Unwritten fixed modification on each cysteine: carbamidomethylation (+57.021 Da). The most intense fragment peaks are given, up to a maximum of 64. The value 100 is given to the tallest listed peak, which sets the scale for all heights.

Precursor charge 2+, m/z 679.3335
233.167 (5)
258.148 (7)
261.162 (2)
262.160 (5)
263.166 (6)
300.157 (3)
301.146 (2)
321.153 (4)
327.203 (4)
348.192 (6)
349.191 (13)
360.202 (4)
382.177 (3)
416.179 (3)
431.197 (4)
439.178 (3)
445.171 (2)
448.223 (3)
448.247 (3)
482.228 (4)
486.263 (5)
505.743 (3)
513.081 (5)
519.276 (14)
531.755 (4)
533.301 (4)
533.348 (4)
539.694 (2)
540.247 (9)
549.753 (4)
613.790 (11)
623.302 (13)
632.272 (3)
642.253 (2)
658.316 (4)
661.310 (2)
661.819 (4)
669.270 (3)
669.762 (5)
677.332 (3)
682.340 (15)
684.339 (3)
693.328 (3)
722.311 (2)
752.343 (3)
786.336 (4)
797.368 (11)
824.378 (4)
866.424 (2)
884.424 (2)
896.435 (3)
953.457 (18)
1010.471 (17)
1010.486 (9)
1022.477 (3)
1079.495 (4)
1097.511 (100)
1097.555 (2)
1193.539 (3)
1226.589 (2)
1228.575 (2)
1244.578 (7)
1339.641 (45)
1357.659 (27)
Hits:
  IFSGGVDYAATEK (confident)
PTMs: none | Formula: C61H92N14O21 | Calculated monoisotopic mass: 1356.6561 Da | Precursor error: -2.7 ppm | Matched intensity: 52% | Taxon: Caulobacter vibrioides | Neutral mass: 1356.652 Da | Residues whose order the peaks leave open: A9-K13
Fragment annotation:
233.167 (5) = a2+
258.148 (7) = y2-H2O+
261.162 (2) = b2+
262.160 (5) = none
263.166 (6) = none
300.157 (3) = none
301.146 (2) = none
321.153 (4) = none
327.203 (4) = none
348.192 (6) = b3+
349.191 (13) = none
360.202 (4) = none
382.177 (3) = none
416.179 (3) = none
431.197 (4) = none
439.178 (3) = none
445.171 (2) = none
448.223 (3) = none
448.247 (3) = none
482.228 (4) = none
486.263 (5) = none
505.743 (3) = y10++
513.081 (5) = none
519.276 (14) = y5+
531.755 (4) = none
533.301 (4) = none
533.348 (4) = none
539.694 (2) = none
540.247 (9) = none
549.753 (4) = none
613.790 (11) = y12-H2O++
623.302 (13) = none
632.272 (3) = none
642.253 (2) = none
658.316 (4) = b7-H2O+
661.310 (2) = none
661.819 (4) = none
669.270 (3) = none
669.762 (5) = none
677.332 (3) = none
682.340 (15) = y6+
684.339 (3) = none
693.328 (3) = none
722.311 (2) = none
752.343 (3) = none
786.336 (4) = none
797.368 (11) = y7+
824.378 (4) = none
866.424 (2) = none
884.424 (2) = none
896.435 (3) = y8+
953.457 (18) = y9+
1010.471 (17) = none
1010.486 (9) = y10+
1022.477 (3) = none
1079.495 (4) = y11-H2O+
1097.511 (100) = y11+
1097.555 (2) = none
1193.539 (3) = b12-H2O+
1226.589 (2) = none
1228.575 (2) = none
1244.578 (7) = y12+
1339.641 (45) = none
1357.659 (27) = precursor+

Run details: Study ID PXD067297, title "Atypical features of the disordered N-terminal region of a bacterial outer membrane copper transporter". The sample derives from Caulobacter vibrioides NA1000. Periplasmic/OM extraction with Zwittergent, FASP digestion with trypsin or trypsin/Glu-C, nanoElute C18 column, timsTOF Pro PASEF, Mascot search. Recorded for this sample: strain: NA1000; medium: PYE. The proteins were cleaved with trypsin. Instrument for these spectra: timsTOF Pro.